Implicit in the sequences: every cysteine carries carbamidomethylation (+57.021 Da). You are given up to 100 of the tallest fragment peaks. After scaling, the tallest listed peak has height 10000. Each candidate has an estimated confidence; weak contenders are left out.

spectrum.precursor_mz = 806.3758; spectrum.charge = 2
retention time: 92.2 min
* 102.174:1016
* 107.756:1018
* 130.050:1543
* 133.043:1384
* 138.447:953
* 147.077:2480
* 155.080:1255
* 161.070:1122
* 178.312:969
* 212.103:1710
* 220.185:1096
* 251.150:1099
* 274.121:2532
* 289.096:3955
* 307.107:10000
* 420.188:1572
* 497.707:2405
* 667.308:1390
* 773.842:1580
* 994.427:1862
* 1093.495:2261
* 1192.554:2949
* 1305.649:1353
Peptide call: LHNNTSPDDVVICQ
Estimated confidence: 0.99
Other candidates: none close
Modifications: only the fixed ones
Chemical formula: C66H106N20O25S
Mass error: +0.7 ppm
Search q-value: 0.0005
Protein: Uncharacterized protein (LOC112285932, A0A2K1K6D3)
Protein positions: 650-663
Observed mass: 1610.737 Da
Peptide ends: one end was not made by the enzyme
Stretches of unproven order: L1-H2, N3-S6, P7-D9
Annotated peaks: 147.077 y1 +Q, 307.107 y2 +C, 420.188 y3 +I, 251.150 b2 +LH, 667.308 b6, 994.427 b9 +PDD, 497.707 b9²⁺, 1093.495 b10 +V, 1192.554 b11 +V, 1305.649 b12 +I, 130.050 y1-NH3, 289.096 y2-H2O, 274.121 internal IC, 133.043 immonium C(cam)

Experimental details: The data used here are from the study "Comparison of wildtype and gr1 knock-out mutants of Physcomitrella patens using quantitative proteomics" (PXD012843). Sample origin: Physcomitrium patens. Recorded for this sample: material: protonema; treatment: high light; time: 1 h; mixed genotypes: wild type background (plastid roGFP2 sensor line) and gr1 knockout. Digest: trypsin. Data were collected with HCD fragmentation on Q Exactive.